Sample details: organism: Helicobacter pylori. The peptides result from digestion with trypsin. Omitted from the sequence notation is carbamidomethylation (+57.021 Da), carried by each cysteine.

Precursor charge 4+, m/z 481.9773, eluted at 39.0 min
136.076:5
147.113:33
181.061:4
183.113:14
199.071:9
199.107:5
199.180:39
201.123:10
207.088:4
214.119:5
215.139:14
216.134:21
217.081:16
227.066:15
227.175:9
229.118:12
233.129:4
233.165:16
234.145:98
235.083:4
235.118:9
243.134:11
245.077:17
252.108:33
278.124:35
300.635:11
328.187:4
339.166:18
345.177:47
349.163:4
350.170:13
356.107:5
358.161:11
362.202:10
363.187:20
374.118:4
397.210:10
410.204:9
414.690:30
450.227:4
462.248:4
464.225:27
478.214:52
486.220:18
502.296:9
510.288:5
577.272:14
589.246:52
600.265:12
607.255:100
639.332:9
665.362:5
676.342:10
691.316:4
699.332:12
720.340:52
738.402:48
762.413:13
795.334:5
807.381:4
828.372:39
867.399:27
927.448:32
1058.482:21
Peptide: HNPHNVEVMFLEDESK (0.99)
Formula: C83H125N23O28S
Calculated monoisotopic mass: 1923.8785 Da
Precursor error: +0.8 ppm
Protein match: HugZ family heme oxygenase (HG562_01845, A0AAE7TS34)
Protein positions: 142-157
Species: Helicobacter pylori
Measured neutral mass: 1923.880 Da
Order taken from the database: H1-N2
Ion assignments: 147.113 is y1, 199.071 is int(ES-H2O), 201.123 is int(VE-CO), 214.119 is int(NV), 215.139 is int(LE-CO), 216.134 is y2-H2O, 217.081 is int(ES), 227.066 is int(ED-H2O), 229.118 is int(VE), 234.145 is y2, 235.083 is b2-NH3, 235.118 is int(PH), 243.134 is int(LE), 245.077 is int(ED), 252.108 is b2, 300.635 is b5++, 328.187 is int(VEV), 345.177 is y3-H2O, 349.163 is b3, 350.170 is b6++, 356.107 is int(EDE-H2O), 358.161 is int(LED), 363.187 is y3, 374.118 is int(EDE), 414.690 is b7++, 464.225 is b8++, 478.214 is y4, 486.220 is b4, 577.272 is int(PHNVE), 589.246 is y5-H2O, 600.265 is b5, 607.255 is y5, 676.342 is int(PHNVEV), 699.332 is b6, 720.340 is y6, 828.372 is b7, 927.448 is b8, 1058.482 is b9